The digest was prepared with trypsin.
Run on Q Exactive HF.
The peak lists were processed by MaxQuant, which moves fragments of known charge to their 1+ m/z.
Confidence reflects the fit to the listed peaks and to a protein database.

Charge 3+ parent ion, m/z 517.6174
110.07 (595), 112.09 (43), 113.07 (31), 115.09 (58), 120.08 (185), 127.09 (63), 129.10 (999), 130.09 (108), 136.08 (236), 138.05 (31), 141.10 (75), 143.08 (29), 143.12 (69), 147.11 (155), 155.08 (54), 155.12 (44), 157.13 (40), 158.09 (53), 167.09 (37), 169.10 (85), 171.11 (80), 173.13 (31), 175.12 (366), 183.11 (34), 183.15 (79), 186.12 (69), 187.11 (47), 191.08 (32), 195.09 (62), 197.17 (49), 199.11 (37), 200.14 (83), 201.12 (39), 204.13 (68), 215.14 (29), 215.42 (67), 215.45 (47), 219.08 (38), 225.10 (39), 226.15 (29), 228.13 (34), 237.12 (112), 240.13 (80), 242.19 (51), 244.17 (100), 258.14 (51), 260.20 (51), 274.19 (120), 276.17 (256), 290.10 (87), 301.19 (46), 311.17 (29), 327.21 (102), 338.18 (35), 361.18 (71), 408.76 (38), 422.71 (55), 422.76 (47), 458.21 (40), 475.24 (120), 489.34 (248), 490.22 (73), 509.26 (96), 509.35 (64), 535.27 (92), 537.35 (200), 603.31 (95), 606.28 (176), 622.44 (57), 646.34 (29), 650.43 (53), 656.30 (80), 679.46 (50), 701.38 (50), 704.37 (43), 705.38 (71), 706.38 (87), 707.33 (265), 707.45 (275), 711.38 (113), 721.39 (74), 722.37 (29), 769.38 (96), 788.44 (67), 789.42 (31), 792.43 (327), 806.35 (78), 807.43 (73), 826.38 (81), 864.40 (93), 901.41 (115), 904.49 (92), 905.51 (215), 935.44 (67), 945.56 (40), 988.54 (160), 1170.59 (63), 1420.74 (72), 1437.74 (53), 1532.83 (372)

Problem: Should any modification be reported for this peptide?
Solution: No modification to report.

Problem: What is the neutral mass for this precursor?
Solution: In daltons, 1549.830, from (m/z − 1.00728) × 3.

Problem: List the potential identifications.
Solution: RIGPILGHTMHYR (prob. 0.99)

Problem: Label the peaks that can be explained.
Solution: 175.12 y1+, 338.18 y2+, 475.24 y3+, 606.28 y4+, 707.33 y5+, 901.41 y7+, 327.21 b3+, 537.35 b5+, 650.43 b6+, 707.45 b7+, 422.76 b8++, 945.56 b9+, 158.09 y1-NH3+, 458.21 y3-NH3+, 826.38 y6-H2O+, 127.09 b2-NH3++, 509.35 a5+, 622.44 a6+, 679.46 a7+, 110.07 Imm-H, 112.09 Imm-R-NH3, 136.08 Imm-Y